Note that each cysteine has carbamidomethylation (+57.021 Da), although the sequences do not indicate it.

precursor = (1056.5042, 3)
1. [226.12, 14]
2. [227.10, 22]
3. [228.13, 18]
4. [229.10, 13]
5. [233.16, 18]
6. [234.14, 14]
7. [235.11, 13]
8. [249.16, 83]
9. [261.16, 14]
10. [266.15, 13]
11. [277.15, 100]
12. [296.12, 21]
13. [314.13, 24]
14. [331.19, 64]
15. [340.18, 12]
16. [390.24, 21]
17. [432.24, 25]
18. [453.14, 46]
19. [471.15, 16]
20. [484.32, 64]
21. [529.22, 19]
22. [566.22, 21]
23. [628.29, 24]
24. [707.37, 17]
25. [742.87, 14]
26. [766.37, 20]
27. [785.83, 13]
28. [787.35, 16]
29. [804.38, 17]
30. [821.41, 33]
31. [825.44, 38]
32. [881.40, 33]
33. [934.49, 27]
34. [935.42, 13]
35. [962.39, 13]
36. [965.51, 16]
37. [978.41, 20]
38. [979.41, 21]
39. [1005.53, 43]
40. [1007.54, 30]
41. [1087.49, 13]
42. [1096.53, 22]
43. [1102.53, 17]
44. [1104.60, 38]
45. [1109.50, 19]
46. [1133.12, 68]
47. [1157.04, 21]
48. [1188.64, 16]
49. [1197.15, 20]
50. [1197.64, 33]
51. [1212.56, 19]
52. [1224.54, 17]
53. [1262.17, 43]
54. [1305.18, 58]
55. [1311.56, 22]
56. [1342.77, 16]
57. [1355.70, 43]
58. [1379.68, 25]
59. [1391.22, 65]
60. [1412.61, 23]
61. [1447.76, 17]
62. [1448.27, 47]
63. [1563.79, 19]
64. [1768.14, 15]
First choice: TDSSNYNPVPMWNVGCQIVALNFQTPSK
P(correct): 0.90
Modifications: only the fixed ones
Chemical formula: C139H211N37O44S2
Monoisotopic mass: 3166.4852 Da
Bonds covered: 9 of 27
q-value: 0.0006
Neutral mass: 3166.491 Da
Order taken from the database: T1-V9, P10-I18, F23-Q24, S27-K28
Assigned peaks:
1. [226.12, 14] <?>
2. [227.10, 22] <?>
3. [228.13, 18] <?>
4. [229.10, 13] <?>
5. [233.16, 18] <?>
6. [234.14, 14] <y_2>
7. [235.11, 13] <?>
8. [249.16, 83] <?>
9. [261.16, 14] <?>
10. [266.15, 13] <?>
11. [277.15, 100] <?>
12. [296.12, 21] <?>
13. [314.13, 24] <?>
14. [331.19, 64] <y_3>
15. [340.18, 12] <?>
16. [390.24, 21] <?>
17. [432.24, 25] <y_4>
18. [453.14, 46] <?>
19. [471.15, 16] <?>
20. [484.32, 64] <?>
21. [529.22, 19] <?>
22. [566.22, 21] <?>
23. [628.29, 24] <?>
24. [707.37, 17] <y_6>
25. [742.87, 14] <?>
26. [766.37, 20] <?>
27. [785.83, 13] <?>
28. [787.35, 16] <?>
29. [804.38, 17] <y_7-NH3>
30. [821.41, 33] <y_7>
31. [825.44, 38] <?>
32. [881.40, 33] <?>
33. [934.49, 27] <y_8>
34. [935.42, 13] <?>
35. [962.39, 13] <?>
36. [965.51, 16] <?>
37. [978.41, 20] <b_9>
38. [979.41, 21] <b_9 iso1>
39. [1005.53, 43] <y_9>
40. [1007.54, 30] <?>
41. [1087.49, 13] <?>
42. [1096.53, 22] <?>
43. [1102.53, 17] <?>
44. [1104.60, 38] <y_10>
45. [1109.50, 19] <?>
46. [1133.12, 68] <?>
47. [1157.04, 21] <?>
48. [1188.64, 16] <?>
49. [1197.15, 20] <?>
50. [1197.64, 33] <?>
51. [1212.56, 19] <?>
52. [1224.54, 17] <?>
53. [1262.17, 43] <?>
54. [1305.18, 58] <?>
55. [1311.56, 22] <?>
56. [1342.77, 16] <?>
57. [1355.70, 43] <?>
58. [1379.68, 25] <?>
59. [1391.22, 65] <?>
60. [1412.61, 23] <?>
61. [1447.76, 17] <?>
62. [1448.27, 47] <?>
63. [1563.79, 19] <?>
64. [1768.14, 15] <?>

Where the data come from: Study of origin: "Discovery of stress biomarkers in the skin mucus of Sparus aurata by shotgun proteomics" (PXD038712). The sample analysed here came from Sparus aurata. Protease: trypsin. Recorded on Q Exactive.